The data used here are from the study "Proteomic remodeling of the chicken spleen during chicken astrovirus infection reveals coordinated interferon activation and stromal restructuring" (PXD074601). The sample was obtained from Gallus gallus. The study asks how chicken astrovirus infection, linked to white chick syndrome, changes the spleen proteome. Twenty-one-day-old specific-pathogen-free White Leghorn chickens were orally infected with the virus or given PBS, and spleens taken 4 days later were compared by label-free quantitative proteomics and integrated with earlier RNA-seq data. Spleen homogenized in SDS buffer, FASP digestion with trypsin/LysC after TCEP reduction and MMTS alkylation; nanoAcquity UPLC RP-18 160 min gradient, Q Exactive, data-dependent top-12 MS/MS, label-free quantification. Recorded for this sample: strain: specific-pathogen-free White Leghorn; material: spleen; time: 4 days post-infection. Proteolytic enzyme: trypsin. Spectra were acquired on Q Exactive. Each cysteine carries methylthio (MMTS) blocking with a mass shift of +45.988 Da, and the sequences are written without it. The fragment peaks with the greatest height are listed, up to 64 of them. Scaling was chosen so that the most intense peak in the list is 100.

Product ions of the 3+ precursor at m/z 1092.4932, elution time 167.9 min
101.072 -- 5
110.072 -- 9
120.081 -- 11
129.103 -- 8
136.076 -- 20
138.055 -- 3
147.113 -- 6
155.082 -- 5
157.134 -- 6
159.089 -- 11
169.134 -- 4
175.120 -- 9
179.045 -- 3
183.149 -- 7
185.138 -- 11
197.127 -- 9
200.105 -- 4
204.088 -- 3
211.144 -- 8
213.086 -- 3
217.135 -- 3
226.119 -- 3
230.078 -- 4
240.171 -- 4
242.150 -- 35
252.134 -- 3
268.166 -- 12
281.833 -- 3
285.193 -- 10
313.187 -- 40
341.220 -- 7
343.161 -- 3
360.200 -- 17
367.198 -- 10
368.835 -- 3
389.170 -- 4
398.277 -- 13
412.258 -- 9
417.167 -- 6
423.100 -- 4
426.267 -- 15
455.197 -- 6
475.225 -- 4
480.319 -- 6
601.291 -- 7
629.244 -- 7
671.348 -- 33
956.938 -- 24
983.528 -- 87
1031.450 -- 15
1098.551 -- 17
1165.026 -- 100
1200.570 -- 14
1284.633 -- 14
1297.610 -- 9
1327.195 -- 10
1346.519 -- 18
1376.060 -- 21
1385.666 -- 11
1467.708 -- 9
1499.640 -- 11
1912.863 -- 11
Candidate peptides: {"ALGALVDSCAPGLCPDWETWDPSKPVDNAR": "99%"}
Mods: only the fixed ones
Error: +0.7 ppm
Intensity explained: 71%
Cleavages seen: 15 of 29
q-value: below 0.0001
Stretches of unproven order: A1-G3, D7-A10, P11-L13, P15-E18, P22-K24, P25-V26, N28-A29
Peak assignments: 155.082 int(PG) | 157.134 a2 | 159.089 imm(W) | 169.134 int(PV-28) | 175.120 y1 | 197.127 int(PV) | 213.086 int(PD) | 226.119 int(APG) | 230.078 int(DN) | 242.150 b3 | 268.166 int(PGL) | 285.193 a4 | 313.187 b4 | 341.220 int(GALV) | 360.200 y3 | 398.277 a5 | 412.258 int(SKPV) | 423.100 int(DSCA) | 426.267 b5 | 475.225 y4 | 629.244 int(PGLCPD) | 671.348 y6 | 956.938 y16^2 | 983.528 y9 | 1031.450 y17^2 | 1098.551 y10 | 1165.026 y20^2 | 1284.633 y11 | 1376.060 y24^2 | 1385.666 y12 | 1912.863 y16